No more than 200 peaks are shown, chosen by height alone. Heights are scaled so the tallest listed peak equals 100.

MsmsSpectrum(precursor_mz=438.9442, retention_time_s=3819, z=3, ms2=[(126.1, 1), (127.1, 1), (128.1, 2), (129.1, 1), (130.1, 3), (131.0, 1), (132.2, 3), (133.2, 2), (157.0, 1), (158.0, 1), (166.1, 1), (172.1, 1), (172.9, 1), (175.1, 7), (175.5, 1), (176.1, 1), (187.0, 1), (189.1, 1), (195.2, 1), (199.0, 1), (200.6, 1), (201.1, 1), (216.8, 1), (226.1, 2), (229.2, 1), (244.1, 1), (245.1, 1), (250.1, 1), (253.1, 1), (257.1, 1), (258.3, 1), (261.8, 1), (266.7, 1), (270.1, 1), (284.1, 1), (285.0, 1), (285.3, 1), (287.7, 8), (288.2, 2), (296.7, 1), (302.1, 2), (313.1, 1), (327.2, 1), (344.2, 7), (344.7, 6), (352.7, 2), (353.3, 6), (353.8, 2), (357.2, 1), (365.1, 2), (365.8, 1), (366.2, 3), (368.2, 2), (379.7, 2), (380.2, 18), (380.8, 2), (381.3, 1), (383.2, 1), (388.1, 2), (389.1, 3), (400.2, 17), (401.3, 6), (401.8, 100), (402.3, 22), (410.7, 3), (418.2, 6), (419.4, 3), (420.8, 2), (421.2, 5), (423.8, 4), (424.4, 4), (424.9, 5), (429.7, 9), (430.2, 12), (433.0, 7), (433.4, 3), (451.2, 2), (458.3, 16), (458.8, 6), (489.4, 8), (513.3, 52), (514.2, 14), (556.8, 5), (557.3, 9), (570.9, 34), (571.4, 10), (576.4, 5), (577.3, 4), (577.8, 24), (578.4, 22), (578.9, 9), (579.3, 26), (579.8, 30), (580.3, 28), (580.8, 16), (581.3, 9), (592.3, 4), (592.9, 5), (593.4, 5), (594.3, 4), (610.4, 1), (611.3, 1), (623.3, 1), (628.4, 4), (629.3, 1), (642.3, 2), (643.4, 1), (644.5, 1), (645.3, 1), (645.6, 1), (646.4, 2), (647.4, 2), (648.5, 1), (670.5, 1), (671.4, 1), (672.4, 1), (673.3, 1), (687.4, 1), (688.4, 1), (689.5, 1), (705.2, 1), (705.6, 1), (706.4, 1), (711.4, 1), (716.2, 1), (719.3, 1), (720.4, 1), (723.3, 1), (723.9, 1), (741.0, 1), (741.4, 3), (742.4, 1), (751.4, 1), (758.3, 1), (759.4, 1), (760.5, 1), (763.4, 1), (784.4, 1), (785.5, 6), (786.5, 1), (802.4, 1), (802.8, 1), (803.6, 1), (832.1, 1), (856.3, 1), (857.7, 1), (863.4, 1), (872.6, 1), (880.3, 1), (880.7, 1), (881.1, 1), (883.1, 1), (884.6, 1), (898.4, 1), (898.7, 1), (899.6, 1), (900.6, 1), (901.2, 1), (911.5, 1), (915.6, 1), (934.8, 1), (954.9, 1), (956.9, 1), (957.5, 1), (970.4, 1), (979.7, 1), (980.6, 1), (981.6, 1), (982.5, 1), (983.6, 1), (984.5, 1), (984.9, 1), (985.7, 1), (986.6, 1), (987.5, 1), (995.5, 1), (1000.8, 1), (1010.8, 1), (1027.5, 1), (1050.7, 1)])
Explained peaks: 175.1 y1 +R | 400.2 y3 +PQ | 513.3 y4 +I | 628.4 y5 +D | 741.4 y6 +I | 418.2 b1 +(tmtpro)-I | 287.7 b2²⁺ +R | 344.2 b3²⁺ +I | 401.8 b4²⁺ +D | 458.3 b5²⁺ +I | 570.9 b7²⁺ +PQ | 557.3 b2-NH3 | 785.5 b4-NH3 | 401.3 y3 M+1 | 514.2 y4 M+1 | 629.3 y5 M+1 | 742.4 y6 M+1 | 786.5 b4-NH3 M+1
Rank 1: (tmtpro)-IRIDIPQR
P(correct): 99%
Modified residues: a TMTpro tag on the N-terminus
Formula: C52[13C]7H104N16[15N]2O15
Error: +0.3 ppm
Intensity explained: 40%
Bond coverage: 6 of 7
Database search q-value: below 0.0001
Organism: Streptomyces formicae
Order not fixed by the main ion series: P6-Q7

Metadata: Sample from Streptomyces formicae. Sample conditions: material: whole-cell biomass; medium: SFM agar; time: 5 days growth. The protease here was trypsin. Run on Orbitrap Eclipse, fragmented with CID. Expect fragment mass errors of up to 0.5 m/z.